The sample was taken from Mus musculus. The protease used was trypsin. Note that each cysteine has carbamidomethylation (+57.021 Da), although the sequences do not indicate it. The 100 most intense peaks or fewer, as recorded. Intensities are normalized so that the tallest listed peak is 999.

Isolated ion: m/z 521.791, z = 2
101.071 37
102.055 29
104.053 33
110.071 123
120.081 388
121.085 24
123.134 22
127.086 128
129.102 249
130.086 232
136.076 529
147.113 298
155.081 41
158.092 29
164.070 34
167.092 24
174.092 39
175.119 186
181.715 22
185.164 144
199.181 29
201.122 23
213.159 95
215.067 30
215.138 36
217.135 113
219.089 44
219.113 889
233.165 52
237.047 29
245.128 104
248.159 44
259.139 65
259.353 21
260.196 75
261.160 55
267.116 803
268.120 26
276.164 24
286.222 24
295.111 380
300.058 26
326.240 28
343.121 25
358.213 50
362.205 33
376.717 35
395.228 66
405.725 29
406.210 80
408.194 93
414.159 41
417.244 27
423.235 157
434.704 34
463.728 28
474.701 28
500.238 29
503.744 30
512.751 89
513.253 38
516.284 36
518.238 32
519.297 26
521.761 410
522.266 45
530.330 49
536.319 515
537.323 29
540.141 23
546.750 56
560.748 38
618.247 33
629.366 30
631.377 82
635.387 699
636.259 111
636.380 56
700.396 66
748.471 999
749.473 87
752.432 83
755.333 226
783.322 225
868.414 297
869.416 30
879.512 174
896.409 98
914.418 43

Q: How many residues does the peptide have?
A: 8 residues long.

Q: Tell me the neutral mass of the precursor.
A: In daltons, 1041.567, from (m/z − 1.00728) × 2.

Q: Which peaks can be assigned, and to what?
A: 104.05 (immonium M), 120.08 (immonium F), 121.09 (immonium F M+1), 136.08 (immonium Y), 158.09 (y1-NH3), 175.12 (y1), 185.16 (internal IV-CO), 213.16 (internal IV), 233.17 (internal LF-CO), 259.14 (y2-NH3), 261.16 (internal LF), 267.12 (a2), 268.12 (a2 M+1), 276.16 (y2), 295.11 (b2), 362.21 (internal LFT), 406.21 (y3-NH3), 408.19 (b3), 423.24 (y3), 519.30 (y4-NH3), 536.32 (y4), 537.32 (y4 M+1), 635.39 (y5), 748.47 (y6), 749.47 (y6 M+1), 879.51 (y7)

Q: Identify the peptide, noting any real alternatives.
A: YMIVLFTR
Posterior probability: 0.99

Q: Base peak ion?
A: Identity of m/z 748.471: y6 - the last 6 residues (IVLFTR), charge 1+.